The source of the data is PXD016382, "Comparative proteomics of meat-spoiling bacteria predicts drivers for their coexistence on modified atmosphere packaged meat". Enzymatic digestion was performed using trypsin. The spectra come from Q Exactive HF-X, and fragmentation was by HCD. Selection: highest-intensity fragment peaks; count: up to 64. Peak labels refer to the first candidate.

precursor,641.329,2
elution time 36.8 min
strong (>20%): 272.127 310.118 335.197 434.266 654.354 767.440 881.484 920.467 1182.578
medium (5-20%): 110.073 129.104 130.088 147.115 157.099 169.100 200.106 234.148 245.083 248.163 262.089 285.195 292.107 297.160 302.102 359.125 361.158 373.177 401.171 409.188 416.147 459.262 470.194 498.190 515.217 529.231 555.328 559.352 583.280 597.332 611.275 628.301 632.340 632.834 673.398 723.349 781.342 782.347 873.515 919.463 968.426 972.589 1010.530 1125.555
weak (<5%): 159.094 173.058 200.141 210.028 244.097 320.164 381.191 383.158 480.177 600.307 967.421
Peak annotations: 147.115 is y1, 234.148 is y2, 335.197 is y3, 434.266 is y4, 597.332 is y5, 654.354 is y6, 767.440 is y7, 881.484 is y8, 1010.530 is y9, 1125.555 is y10, 1182.578 is y11, 157.099 is b2, 272.127 is b3, 401.171 is b4, 515.217 is b5, 628.301 is b6, 130.088 is y1-NH3, 583.280 is y11-NH3++, 383.158 is b4-H2O, 498.190 is b5-NH3, 611.275 is b6-NH3, 129.104 is a2, 373.177 is a4, 600.307 is a6, 173.058 is GD internal, 244.097 is EN internal, 302.102 is GDE internal, 320.164 is GYV internal, 359.125 is DEN internal, 416.147 is GDEN internal
Best hit: VGDENIGYVTSK
Confidence in the match: almost certain, 99%
Monoisotopic mass: 1280.6248 Da | Backbone bonds with an ion: 11 of 11 | Source protein: DUF2207 domain-containing protein (KII88_09395, A0AB35G2D5) | Residues: 100-111 | Stretches of unproven order: none